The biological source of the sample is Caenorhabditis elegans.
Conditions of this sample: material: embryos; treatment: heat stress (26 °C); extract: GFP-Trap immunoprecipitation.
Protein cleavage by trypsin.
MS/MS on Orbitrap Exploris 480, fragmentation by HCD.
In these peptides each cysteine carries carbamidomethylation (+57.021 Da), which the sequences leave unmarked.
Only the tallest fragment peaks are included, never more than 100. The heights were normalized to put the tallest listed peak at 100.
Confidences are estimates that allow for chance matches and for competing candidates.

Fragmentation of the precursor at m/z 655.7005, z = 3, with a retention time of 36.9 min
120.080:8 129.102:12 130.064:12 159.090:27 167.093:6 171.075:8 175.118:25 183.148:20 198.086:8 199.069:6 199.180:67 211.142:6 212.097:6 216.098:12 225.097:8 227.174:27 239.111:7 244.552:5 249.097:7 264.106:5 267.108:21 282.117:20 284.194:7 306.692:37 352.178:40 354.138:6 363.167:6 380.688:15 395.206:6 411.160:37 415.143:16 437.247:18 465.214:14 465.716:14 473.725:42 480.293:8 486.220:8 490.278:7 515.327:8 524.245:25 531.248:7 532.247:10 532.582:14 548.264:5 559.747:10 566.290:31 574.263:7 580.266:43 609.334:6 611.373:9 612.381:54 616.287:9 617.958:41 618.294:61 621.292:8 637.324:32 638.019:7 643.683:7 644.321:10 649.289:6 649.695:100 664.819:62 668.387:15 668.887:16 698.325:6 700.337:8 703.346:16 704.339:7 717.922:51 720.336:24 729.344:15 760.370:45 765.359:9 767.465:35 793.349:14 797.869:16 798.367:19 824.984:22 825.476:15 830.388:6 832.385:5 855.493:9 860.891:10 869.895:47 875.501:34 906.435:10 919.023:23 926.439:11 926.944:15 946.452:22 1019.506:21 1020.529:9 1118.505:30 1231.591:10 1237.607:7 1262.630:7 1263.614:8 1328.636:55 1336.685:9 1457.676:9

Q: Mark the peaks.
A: 175.118 y1; 515.327 y5; 612.381 y6; 306.692 y6(2+); 855.493 y9; 611.373 y12(2+); 668.387 y13(2+); 717.922 y14(2+); 767.465 y15(2+); 824.984 y16(2+); 875.501 y17(2+); 919.023 y18(2+); 216.098 b2; 531.248 b5; 198.086 b2-18; 199.069 b2-17; 415.143 b4-17; 1237.607 b12-17; 1336.685 b13-17; 649.695 precursor-18(3+); 284.194 internal-AIV; 668.887 y13(2+) isotope

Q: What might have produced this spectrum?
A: QSTDVVNRPISGVPGAIVR, probability 0.99

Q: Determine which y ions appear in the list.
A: y1, y5, y6, y9, y12, y13, y14, y15, y16, y17 and y18.

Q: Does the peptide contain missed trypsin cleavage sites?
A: Missed sites: 0.